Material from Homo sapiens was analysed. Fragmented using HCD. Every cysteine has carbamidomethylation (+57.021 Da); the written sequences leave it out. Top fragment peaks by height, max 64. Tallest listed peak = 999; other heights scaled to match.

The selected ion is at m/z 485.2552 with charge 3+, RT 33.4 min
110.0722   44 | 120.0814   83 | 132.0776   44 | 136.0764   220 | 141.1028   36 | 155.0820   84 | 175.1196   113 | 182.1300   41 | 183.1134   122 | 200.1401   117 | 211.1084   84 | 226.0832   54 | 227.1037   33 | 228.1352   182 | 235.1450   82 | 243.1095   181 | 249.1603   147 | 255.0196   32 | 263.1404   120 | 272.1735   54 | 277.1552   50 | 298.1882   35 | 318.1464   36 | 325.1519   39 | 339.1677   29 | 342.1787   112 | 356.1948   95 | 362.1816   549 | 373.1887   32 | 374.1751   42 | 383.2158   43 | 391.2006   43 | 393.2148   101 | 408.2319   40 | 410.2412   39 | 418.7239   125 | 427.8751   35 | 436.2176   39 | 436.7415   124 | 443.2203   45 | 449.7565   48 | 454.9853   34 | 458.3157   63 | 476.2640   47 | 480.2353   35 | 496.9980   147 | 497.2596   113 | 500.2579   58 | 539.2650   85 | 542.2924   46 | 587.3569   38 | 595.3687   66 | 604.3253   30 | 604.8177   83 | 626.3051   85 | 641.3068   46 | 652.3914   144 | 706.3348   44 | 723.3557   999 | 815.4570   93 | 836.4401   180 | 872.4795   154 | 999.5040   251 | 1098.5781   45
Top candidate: INQVYLPENHAR
Match confidence: fairly high
Mods: none; Chemical formula: C64H100N20O19; Precursor mass error: -2.5 ppm; Bond coverage: 9 of 11; Protein: 1-aminocyclopropane-1-carboxylate synthase-like protein 1 (ACCS, Q96QU6); Species: Homo sapiens; Order taken from the database: I1-N2, H10-A11
Interpreted peaks:
imm. H	110.0722
imm. Y	136.0764
y1	175.1196
a2	200.1401
b2-NH3	211.1084
int(PE)	227.1037
b2	228.1352
int(VY-CO)	235.1450
int(NQ)	243.1095
int(YL-CO)	249.1603
int(VY)	263.1404
int(YL)	277.1552
b3-NH3	339.1677
int(NQV)	342.1787
b3	356.1948
y6(2+)	362.1816
y3	383.2158
int(QVY)	391.2006
y7(2+)	418.7239
y4-NH3	480.2353
y4	497.2596
y8(2+)	500.2579
y5	626.3051
y6-NH3	706.3348
y6	723.3557
y7	836.4401
y8	999.5040
y9	1098.5781